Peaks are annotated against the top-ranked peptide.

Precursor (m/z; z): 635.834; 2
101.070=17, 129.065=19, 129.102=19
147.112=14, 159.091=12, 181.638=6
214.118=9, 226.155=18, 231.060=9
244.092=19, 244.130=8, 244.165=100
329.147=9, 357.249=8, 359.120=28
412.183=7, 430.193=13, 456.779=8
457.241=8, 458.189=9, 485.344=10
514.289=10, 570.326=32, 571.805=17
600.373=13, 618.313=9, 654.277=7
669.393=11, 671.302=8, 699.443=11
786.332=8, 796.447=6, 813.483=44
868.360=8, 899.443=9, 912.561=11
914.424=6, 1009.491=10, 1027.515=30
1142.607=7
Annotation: 147.112 y1 +K, 244.165 y2 +P, 357.249 y3 +I, 485.344 y4 +K, 600.373 y5 +D, 699.443 y6 +V, 813.483 y7 +N, 912.561 y8 +V, 456.779 y8²⁺, 514.289 y9²⁺ +D, 1142.607 y10 +D, 571.805 y10²⁺, 129.065 b2 +GA, 244.092 b3 +D, 359.120 b4 +D, 458.189 b5 +V, 671.302 b7 +NV, 786.332 b8 +D, 914.424 b9 +K, 1027.515 b10 +I, 129.102 y1-H2O, 226.155 y2-H2O, 796.447 y7-NH3, 654.277 b7-NH3, 1009.491 b10-H2O, 101.070 a2, 430.193 a5, 214.118 internal VN, 231.060 internal DD, 244.130 internal DK, 329.147 internal DVN, 457.241 internal NVDK
Peptide: GADDVNVDKIPK
Estimated confidence: near certain, 99%
Formula: C54H91N15O20 | Monoisotopic mass: 1269.6565 Da | Bonds covered: 10 of 11 | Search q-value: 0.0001 | Observed mass: 1269.653 Da | Specificity: one end was not made by the enzyme

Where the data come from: The sample is from Arabidopsis thaliana. Conditions of this sample: genotype: DCS1 overexpression (YFP tag); treatment: immunoprecipitation bait DCS1 (YFP tag). The protease here was trypsin. Mass spectrometer Orbitrap Fusion, fragmentation HCD.